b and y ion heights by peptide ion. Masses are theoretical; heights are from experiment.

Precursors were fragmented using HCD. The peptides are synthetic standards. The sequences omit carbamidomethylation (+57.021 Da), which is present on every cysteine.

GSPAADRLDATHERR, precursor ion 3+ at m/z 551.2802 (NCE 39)
145.061 13 b2
166.114 30 y2++
175.119 57 y1
230.635 1 y3++
242.114 2 b3
299.164 10 y4++
313.151 2 b4
331.220 12 y2
349.688 4 y5++
384.188 1 b5
385.207 100 y6++
442.720 3 y7++
460.263 5 y3
499.262 9 y8++
577.313 7 y9++
596.789 1 b12++
597.322 4 y4
634.826 2 y10++
655.316 2 b7
670.345 5 y11++
698.369 5 y5
705.863 8 y12++
739.361 19 b14++
754.390 10 y13++
769.406 4 y6
883.427 15 b9
884.433 6 y7
954.464 1 b10
997.517 1 y8
1055.512 1 b11
1192.571 1 b12
1321.613 1 b13

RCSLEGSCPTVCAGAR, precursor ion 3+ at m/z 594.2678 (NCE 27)
175.119 3 y1
246.156 1 y2
267.626 2 y5++
303.178 6 y3
317.139 1 b2
317.160 2 y6++
323.652 5 b5++
352.163 7 b6++
367.684 1 y7++
374.215 7 y4
395.679 7 b7++
404.171 1 b3
416.211 56 y8++
475.695 3 b8++
496.226 10 y9++
517.255 11 b4
534.245 39 y5
574.745 2 b10++
633.314 21 y6
646.298 21 b5
689.316 2 y13++
703.319 17 b6
734.361 14 y7
790.351 32 b7
831.414 100 y8
950.382 40 b8
991.445 3 y9
1135.498 1 y11
1148.482 2 b10
1247.551 1 b11

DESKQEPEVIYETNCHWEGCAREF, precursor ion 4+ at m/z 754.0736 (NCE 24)
166.086 3 y1
245.077 8 b2
407.682 2 b7++
472.204 10 b8++
521.738 21 b9++
578.280 7 b10++
588.262 3 b5
620.247 8 y14+++
657.942 12 y15+++
659.812 3 b11++
676.269 2 y10++
717.305 11 b6
733.290 5 y11++
739.319 6 y6
766.330 5 y18+++
783.814 27 y12++
848.336 35 y13++
868.362 2 y7
923.739 6 y22+++
929.867 100 y14++
943.400 22 b8
986.409 37 y15++
1035.943 8 y16++
1042.469 27 b9
1054.441 4 y8
1155.553 5 b10

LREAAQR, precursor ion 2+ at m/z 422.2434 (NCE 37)
175.119 100 y1
270.192 5 b2
303.178 4 y2
365.701 5 y6++
374.215 11 y3
399.235 5 b3
445.252 33 y4
470.272 17 b4
541.309 42 b5
574.294 63 y5
669.368 24 b6

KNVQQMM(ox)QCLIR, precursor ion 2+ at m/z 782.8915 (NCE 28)
175.119 68 y1
243.145 11 b2
288.203 30 y2
342.214 43 b3
401.287 14 y3
470.272 15 b4
561.318 27 y4
598.331 16 b5
612.288 16 y9++
689.376 26 y5
718.844 30 y11++
729.371 19 b6
836.412 60 y6
967.452 62 y7
1095.511 99 y8
1223.569 100 y9
1277.580 18 b10
1322.638 60 y10
1390.664 30 b11
1436.681 49 y11

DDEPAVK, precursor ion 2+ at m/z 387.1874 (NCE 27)
147.113 90 y1
207.639 3 y4++
231.061 57 b2
246.181 21 y2
272.160 89 y5++
317.218 12 y3
360.104 8 b3
414.271 100 y4
528.194 2 b5
543.314 30 y5
658.341 14 y6

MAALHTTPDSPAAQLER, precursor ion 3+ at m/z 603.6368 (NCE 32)
175.119 16 y1
203.085 15 b2
274.122 6 b3
304.162 7 y2
313.160 3 b6++
392.719 82 y7++
417.246 26 y3
436.235 4 y8++
513.240 4 b10++
524.265 20 b5
542.275 4 y10++
545.304 31 y4
616.341 100 y5
625.313 17 b6
687.378 88 y6
726.360 32 b7
784.431 76 y7
839.431 5 y16++
871.463 26 y8
938.440 16 b9
986.490 6 y9
1025.472 28 b10
1083.543 21 y10
1184.591 4 y11
1285.638 5 y12

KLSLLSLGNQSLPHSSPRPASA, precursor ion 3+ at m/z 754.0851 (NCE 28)
177.087 11 y2
242.186 18 b2
329.218 6 b3
345.177 7 y4
442.302 11 b4
455.230 14 y9++
463.787 3 b9++
503.757 85 y10++
527.816 6 b10++
555.386 23 b5
560.299 6 y11++
571.332 11 b11++
598.331 18 y6
603.815 6 y12++
642.419 8 b6
667.844 4 y13++
676.401 2 b13++
685.363 21 y7
724.866 9 y14++
753.376 59 y15++
755.503 10 b7
772.395 39 y8
788.446 4 b15++
809.918 20 y16++
831.962 4 b16++
853.434 65 y17++
909.454 15 y9
909.977 35 y18++
926.567 3 b9
958.539 3 b18++
966.518 11 y19++
1006.506 100 y10
1010.035 47 y20++
1066.577 17 y21++
1119.591 6 y11
1141.658 8 b11
1206.623 6 y12
1254.742 14 b12
1334.681 4 y13

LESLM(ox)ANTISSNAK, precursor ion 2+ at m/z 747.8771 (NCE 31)
147.113 19 y1
218.150 11 y2
243.134 69 b2
330.166 48 b3
332.193 10 y3
419.225 16 y4
443.250 5 b4
506.257 75 y5
526.756 17 y10++
583.298 10 y11++
590.285 9 b5
619.341 29 y6
626.814 7 y12++
691.335 3 y13++
720.389 31 y7
834.432 48 y8
905.469 100 y9
989.497 8 b9
1052.504 78 y10
1165.588 14 y11
1252.620 35 y12
1381.663 3 y13

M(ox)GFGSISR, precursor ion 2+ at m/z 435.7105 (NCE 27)
175.119 5 y1
205.064 28 b2
231.637 1 y4++
262.151 15 y2
333.682 4 y6++
352.133 26 b3
362.193 1 y7++
375.235 11 y3
409.154 1 b4
462.267 18 y4
496.186 1 b5
519.289 100 y5
609.270 1 b6
666.357 30 y6
723.378 27 y7

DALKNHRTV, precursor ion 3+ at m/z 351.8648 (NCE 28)
110.071 4 imm H
187.071 15 b2
219.134 5 y2
256.651 8 y4++
313.672 12 y5++
375.235 18 y3
377.720 85 y6++
434.262 88 y7++
469.780 71 y8++
512.294 34 y4
626.337 100 y5
754.432 22 y6

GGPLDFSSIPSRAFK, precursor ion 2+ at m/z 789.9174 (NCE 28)
147.113 6 y1
212.103 22 b3
294.181 5 y2
325.187 8 b4
365.218 3 y3
440.214 21 b5
521.319 2 y4
570.314 7 y10++
587.282 12 b6
607.812 1 b12++
608.352 3 y5
627.828 7 y11++
643.330 2 b13++
674.314 7 b7
684.370 1 y12++
705.404 100 y6
716.865 2 b14++
732.896 32 y13++
761.346 5 b8
818.488 15 y7
874.430 6 b9
905.520 24 y8
971.483 1 b10
992.552 40 y9
1139.621 34 y10
1214.616 2 b12
1254.648 24 y11
1285.654 3 b13
1367.732 4 y12
1432.722 5 b14

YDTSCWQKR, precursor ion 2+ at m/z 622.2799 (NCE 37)
175.119 76 y1
279.098 89 b2
303.214 32 y2
309.180 2 y4++
380.145 11 b3
389.195 31 y5++
431.272 46 y3
432.711 40 y6++
467.177 1 b4
483.235 42 y7++
540.748 22 y8++
617.352 88 y4
627.208 1 b5
777.382 86 y5
864.414 100 y6
965.462 87 y7
1080.489 59 y8